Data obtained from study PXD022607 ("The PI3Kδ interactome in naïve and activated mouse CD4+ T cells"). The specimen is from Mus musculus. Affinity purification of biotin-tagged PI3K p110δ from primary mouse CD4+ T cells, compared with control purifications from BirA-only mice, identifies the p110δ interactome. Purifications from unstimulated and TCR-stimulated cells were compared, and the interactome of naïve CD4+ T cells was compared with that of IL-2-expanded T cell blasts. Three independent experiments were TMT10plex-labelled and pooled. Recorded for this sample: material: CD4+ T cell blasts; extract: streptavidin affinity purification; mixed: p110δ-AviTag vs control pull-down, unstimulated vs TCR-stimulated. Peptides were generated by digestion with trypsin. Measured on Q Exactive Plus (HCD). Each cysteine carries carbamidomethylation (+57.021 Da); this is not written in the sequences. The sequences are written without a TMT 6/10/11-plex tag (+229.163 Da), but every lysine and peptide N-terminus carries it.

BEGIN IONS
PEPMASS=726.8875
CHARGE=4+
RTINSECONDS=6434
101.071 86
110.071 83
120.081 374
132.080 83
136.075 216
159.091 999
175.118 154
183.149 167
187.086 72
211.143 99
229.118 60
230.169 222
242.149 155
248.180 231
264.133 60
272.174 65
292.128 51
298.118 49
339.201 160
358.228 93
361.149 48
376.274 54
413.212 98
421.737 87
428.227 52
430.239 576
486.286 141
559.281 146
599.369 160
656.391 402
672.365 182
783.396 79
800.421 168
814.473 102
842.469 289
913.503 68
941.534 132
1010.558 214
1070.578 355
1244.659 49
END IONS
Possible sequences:
  QQLGWVEWLQYSFPLQLEPSAR	firm, 99%
PTMs: only the fixed ones
Chemical formula: C134[13C]4H203N32[15N]O36
Calculated monoisotopic mass: 2903.5173 Da
Precursor error: +1.2 ppm
Bond coverage: 15 of 21
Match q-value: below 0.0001
Precursor neutral mass: 2903.521 Da
Fragment assignments:
101.071 imm Q
120.081 imm F
136.075 imm Y
159.091 imm W
175.118 y(1)
183.149 PL-28 internal
211.143 PL internal
229.118 VE internal
230.169 tag ion
242.149 QL internal
264.133 QY-28 internal
292.128 QY internal
339.201 PLQ internal
358.228 b(1)
413.212 y(4)-17
428.227 WLQ internal
430.239 y(4)
486.286 b(2)
559.281 y(5)
599.369 b(3)
656.391 b(4)
672.365 y(6)
783.396 y(7)-17
800.421 y(7)
814.473 a(5)
842.469 b(5)
913.503 y(8)
941.534 b(6)
1010.558 y(9)
1070.578 b(7)
1244.659 y(11)